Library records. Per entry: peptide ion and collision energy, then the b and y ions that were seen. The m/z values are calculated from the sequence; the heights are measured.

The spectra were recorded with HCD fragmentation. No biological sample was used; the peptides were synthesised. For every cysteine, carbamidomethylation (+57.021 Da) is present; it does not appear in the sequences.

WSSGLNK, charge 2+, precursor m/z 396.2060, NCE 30
147.113	177	y1
261.156	493	y2
274.119	51	b2
374.240	63	y3
431.261	278	y4
518.293	493	y5
605.325	999	y6

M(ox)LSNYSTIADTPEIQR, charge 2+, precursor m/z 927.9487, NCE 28
175.119	133	y1
261.127	400	b2
303.178	150	y2
348.159	133	b3
416.262	50	y3
462.202	150	b4
625.265	450	b5
642.357	633	y5
712.297	50	b6
743.405	533	y6
858.432	433	y7
926.429	83	b8
929.469	999	y8
1042.553	366	y9
1143.600	400	y10
1230.632	649	y11
1393.696	133	y12
1507.739	117	y13
1594.771	50	y14

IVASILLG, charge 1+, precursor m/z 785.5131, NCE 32
189.123	70	y2
213.160	683	b2
284.197	508	b3
302.207	280	y3
371.229	999	b4
415.292	53	y4
484.313	526	b5
597.397	88	b6

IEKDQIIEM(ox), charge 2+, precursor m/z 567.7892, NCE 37
166.053	999	y1
243.134	217	b2
295.096	282	y2
371.229	65	b3
408.180	76	y3
485.266	239	b8^2
486.256	195	b4
521.264	11	y4
614.314	337	b5
727.398	315	b6
840.483	43	b7
892.444	54	y7
1021.487	33	y8

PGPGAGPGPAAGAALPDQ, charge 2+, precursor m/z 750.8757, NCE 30
147.076	250	y1
262.103	180	y2
359.156	999	y3
380.193	40	b5
437.214	20	b6
472.240	80	y4
591.289	20	b8
742.373	20	y8
759.378	40	b10
830.416	50	b11
887.437	30	b12
958.474	70	b13
1029.511	180	b14
1142.595	400	b15
1354.675	20	b17

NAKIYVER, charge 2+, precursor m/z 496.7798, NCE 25
175.119	130	y1
186.087	160	b2
304.162	30	y2
314.182	130	b3
403.230	90	y3
404.240	719	y6^2
427.266	260	b4
439.758	260	y7^2
566.293	739	y4
590.330	30	b5
679.377	999	y5
689.398	20	b6
807.472	330	y6
818.441	50	b7
878.509	20	y7

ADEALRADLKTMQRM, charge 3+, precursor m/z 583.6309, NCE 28
150.058	30	y1
187.071	120	b2
306.159	20	y2
316.114	50	b3
333.657	30	y5^2
387.151	30	b4
397.704	160	y6^2
421.704	20	b8^2
434.218	70	y3
454.246	999	y7^2
542.293	30	b10^2
547.278	20	y9^2
565.258	180	y4
592.817	100	b11^2
625.329	30	y10^2
656.336	80	b6
666.306	679	y5
681.871	70	y11^2
717.389	170	y12^2
727.373	10	b7
781.911	180	y13^2
794.401	80	y6
839.424	140	y14^2
842.400	739	b8
955.484	190	b9
1083.579	40	b10

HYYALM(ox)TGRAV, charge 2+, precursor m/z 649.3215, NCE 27
301.130	999	b2
398.178	20	b6^2
402.246	40	y4
464.193	140	b3
503.294	60	y5
535.230	90	b4
555.263	70	b9^2
580.792	50	y10^2
590.782	70	b10^2
648.314	70	b5
650.329	110	y6
763.413	90	y7
795.349	20	b6
834.450	190	y8
997.514	649	y9
1160.577	240	y10

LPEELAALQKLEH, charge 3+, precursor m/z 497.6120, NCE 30
156.077	904	y1
211.144	238	b2
285.119	190	y2
384.224	285	y6^2
398.203	285	y3
419.743	143	y7^2
455.261	381	y8^2
469.229	333	b4
511.803	285	y9^2
526.298	428	y4
576.325	619	y10^2
582.313	143	b5
640.846	809	y11^2
653.350	95	b6
654.357	476	y5
689.372	999	y12^2
724.388	238	b7
767.441	381	y6
838.478	381	y7
909.515	381	y8
1022.599	143	y9
1151.642	95	y10

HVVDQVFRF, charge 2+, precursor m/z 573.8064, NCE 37
166.086	140	y1
237.135	569	b2
322.187	30	y2
336.203	40	b3
451.230	40	b4
469.256	50	y3
491.267	20	b8^2
568.324	40	y4
579.289	40	b5
678.357	60	b6
696.383	490	y5
811.410	220	y6
910.478	999	y7
1009.547	440	y8